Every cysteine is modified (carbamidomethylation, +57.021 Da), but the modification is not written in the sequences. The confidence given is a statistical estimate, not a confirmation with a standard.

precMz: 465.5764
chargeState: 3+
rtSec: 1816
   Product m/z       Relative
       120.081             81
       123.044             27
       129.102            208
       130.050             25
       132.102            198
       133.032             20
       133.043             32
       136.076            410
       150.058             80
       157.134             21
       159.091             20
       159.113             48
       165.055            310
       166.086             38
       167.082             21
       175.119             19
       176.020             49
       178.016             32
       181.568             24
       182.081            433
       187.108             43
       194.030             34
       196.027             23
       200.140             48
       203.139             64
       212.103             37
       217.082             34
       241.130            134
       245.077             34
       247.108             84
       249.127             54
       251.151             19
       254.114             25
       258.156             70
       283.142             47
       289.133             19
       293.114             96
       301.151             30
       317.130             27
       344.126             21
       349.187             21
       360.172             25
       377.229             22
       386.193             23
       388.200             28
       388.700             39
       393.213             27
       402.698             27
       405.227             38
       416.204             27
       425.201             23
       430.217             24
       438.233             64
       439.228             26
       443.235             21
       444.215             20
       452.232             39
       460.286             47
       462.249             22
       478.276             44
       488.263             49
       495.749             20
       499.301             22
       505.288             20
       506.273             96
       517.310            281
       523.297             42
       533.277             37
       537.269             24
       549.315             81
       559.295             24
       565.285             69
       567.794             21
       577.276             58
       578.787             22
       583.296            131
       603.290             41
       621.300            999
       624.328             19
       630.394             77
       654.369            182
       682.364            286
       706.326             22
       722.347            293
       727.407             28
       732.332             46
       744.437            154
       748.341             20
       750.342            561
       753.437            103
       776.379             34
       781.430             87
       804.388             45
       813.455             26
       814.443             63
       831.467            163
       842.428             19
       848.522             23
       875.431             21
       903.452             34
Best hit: KCAKCGVVSTTAL
How sure: high, 90%
Modified residues: only the fixed ones
Elemental formula: C57H103N17O19S2
Calculated mass: 1393.7058 Da
Mass error: +1.2 ppm
Share of listed intensity explained: 8%
Cleavages seen: 8 of 12
Species: Homo sapiens
Measured neutral mass: 1393.707 Da
Labelled peaks: 132.102 y1, 203.139 y2, 405.227 y4, 289.133 b2, 360.172 b3, 488.263 b4, 804.388 b7, 402.698 b7^2, 903.452 b8, 452.232 b8^2, 495.749 b9^2, 537.269 b10-H2O^2, 133.043 imm. C(cam)

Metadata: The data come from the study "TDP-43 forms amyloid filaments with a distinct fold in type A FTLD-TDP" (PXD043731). Sample organism: Homo sapiens. Enzyme: chymotrypsin. Instrument: Orbitrap Eclipse; fragmentation: HCD.